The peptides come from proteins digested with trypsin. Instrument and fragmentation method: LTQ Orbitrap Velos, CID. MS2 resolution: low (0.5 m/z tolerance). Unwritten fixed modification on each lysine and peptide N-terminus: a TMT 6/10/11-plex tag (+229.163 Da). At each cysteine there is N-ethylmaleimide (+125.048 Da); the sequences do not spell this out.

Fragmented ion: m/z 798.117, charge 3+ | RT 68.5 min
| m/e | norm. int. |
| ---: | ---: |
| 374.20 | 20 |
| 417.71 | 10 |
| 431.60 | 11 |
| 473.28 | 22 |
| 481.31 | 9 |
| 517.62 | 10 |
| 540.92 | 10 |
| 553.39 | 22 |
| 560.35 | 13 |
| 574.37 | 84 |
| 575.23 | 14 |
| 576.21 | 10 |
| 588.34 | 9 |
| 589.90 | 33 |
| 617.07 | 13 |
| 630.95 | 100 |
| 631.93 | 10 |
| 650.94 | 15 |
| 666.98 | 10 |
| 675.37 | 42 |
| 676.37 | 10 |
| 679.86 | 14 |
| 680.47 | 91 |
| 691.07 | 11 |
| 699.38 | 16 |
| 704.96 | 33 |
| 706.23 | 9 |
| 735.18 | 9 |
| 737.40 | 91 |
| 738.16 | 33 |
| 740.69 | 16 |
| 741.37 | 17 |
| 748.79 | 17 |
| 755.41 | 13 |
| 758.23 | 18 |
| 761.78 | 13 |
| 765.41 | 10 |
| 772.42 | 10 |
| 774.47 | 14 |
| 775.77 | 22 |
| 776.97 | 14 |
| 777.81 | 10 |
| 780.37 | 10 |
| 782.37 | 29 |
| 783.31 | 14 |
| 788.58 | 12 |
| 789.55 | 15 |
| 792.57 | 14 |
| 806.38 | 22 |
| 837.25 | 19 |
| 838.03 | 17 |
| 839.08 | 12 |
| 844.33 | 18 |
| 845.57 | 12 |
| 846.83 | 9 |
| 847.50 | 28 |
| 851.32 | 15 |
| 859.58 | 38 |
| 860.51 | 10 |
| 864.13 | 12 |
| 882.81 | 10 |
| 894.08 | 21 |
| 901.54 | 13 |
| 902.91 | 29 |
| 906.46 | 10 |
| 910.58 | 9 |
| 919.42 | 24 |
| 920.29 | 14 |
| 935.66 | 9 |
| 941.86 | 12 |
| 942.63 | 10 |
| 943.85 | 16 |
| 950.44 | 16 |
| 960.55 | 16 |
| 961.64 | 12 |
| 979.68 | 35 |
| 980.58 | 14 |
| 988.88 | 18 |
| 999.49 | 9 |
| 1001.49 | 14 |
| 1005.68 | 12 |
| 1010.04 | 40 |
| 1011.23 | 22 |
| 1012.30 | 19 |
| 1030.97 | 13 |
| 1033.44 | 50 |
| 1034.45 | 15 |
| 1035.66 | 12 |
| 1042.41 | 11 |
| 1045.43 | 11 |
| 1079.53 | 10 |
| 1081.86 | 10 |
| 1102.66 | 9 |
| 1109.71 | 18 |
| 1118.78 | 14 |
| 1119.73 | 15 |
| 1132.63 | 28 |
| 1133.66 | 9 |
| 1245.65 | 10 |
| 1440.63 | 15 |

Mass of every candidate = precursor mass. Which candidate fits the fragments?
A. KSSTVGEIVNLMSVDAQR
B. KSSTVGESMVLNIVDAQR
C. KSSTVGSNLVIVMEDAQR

It is A, KSSTVGEIVNLMSVDAQR. Looking at matched b and y ions, we get 23 for A, 16 for B and 12 for C.

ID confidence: 99%
Ions assigned:
- y3, 374.20
- y5, 588.34
- y6, 675.37
- y7, 806.38
- y8, 919.42
- y9, 1033.44
- y10, 1132.63
- y11, 1245.65
- b5^2, 481.31
- b7^2, 574.37
- b8^2, 630.95
- b9^2, 680.47
- b10^2, 737.40
- b12^2, 859.58
- b15^2, 1010.04
- b17^2, 1109.71
- y6 isotope, 676.37
- y8 isotope, 920.29
- y9 isotope, 1034.45
- y10 isotope, 1133.66